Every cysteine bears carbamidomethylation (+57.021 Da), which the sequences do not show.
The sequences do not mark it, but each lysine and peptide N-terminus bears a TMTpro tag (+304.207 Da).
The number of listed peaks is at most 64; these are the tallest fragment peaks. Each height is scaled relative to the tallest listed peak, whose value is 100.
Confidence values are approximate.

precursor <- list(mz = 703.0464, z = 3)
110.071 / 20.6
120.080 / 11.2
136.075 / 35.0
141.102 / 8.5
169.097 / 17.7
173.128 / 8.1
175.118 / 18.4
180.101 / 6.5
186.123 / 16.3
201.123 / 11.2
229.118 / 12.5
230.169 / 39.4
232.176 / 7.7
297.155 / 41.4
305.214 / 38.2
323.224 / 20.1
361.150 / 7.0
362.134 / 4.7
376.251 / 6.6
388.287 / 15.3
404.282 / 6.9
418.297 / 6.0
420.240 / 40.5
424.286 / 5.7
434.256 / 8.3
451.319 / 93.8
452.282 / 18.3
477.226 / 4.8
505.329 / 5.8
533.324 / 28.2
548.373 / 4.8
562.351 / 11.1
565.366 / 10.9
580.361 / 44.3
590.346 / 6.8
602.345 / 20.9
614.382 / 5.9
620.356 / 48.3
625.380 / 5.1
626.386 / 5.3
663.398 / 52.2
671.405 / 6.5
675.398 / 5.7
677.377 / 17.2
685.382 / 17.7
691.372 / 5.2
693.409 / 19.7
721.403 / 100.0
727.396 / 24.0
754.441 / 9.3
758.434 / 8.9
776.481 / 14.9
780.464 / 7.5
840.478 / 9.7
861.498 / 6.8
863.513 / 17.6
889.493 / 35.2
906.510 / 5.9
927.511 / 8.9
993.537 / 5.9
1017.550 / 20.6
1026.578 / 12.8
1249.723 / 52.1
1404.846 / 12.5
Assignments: y1 +K = 451.32; y2 +E = 580.36; y3 +M(ox) = 727.40; y4 +L = 840.48; y5 +S = 927.51; b1 +D = 420.24; b2 +L = 533.32; b3 +S = 620.36; b4 +T = 721.40; b6 +PA = 889.49; b7 +Q = 1017.55; y2-H2O = 562.35; y3-CH4SO = 663.40; y4-CH4SO = 776.48; y5-CH4SO = 863.51; y6-CH4SO = 1026.58; b3-H2O = 602.35; a2 = 505.33; a4 = 693.41; a6 = 861.50; int(PA-CO) = 141.10; int(PA) = 169.10; int(LS-CO) = 173.13; int(LS) = 201.12; int(PAQ) = 297.16; imm Y = 136.08; cleaved tag = 305.21
Suggested sequence: DLSTPAQYSLM(ox)EK
Match probability: 0.99
PTMs: oxidation on M11 | Theoretical neutral mass: 2106.1164 Da | Precursor error: +0.5 ppm | Backbone bonds with an ion: 11 of 12 | Residues the ladder does not order: P5-A6

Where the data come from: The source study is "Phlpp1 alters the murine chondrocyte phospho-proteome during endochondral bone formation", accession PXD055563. Source organism: Mus musculus. Recorded for this sample: material: chondrocytes; extract: total protein (unenriched); fraction: 03. Protease used: trypsin. Instrument: Orbitrap Fusion Lumos.